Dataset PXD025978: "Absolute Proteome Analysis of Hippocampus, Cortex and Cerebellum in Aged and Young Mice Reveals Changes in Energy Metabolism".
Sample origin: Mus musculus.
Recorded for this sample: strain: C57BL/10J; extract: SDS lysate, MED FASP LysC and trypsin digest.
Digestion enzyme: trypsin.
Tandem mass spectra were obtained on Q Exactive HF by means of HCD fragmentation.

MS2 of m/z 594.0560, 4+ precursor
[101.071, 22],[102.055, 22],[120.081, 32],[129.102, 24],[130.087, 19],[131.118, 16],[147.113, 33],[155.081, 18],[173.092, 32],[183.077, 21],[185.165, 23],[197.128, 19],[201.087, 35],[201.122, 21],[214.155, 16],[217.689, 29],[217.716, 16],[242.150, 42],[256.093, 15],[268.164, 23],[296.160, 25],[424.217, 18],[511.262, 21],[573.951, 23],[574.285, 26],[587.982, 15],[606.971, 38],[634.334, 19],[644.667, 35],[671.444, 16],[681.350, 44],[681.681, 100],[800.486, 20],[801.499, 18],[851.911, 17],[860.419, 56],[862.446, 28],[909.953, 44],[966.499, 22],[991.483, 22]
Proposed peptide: EAIQLVNTREEVEDLCRLDK - high, 90%
Elemental formula: C99H169N29O36S
Calculated mass: 2372.2006 Da
Precursor error: -2.4 ppm
Intensity explained: 59%
Cleavages seen: 8 of 19
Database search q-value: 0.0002
From protein: Delta-1-pyrroline-5-carboxylate synthase (Aldh18a1, Q9Z110)
Observed mass: 2372.195 Da
Order taken from the database: E1-A2, I3-Q4, N7-V12, D14-L15, C16-D19
Annotated peaks:
mz,ion
860.419,y14^2
909.953,y15^2
242.150,IQ internal
606.971,y15^3
201.087,b2
644.667,y16^3
147.113,y1
173.092,a2
862.446,y7
574.285,y14^3+i
296.160,b3-H2O
129.102,y1-H2O
573.951,y14^3
101.071,immonium Q
991.483,y8
966.499,y16^2
102.055,a1
183.077,b2-H2O
130.087,y1-NH3
634.334,y5
424.217,b4-H2O
851.911,y14-NH3^2
214.155,IQ-CO internal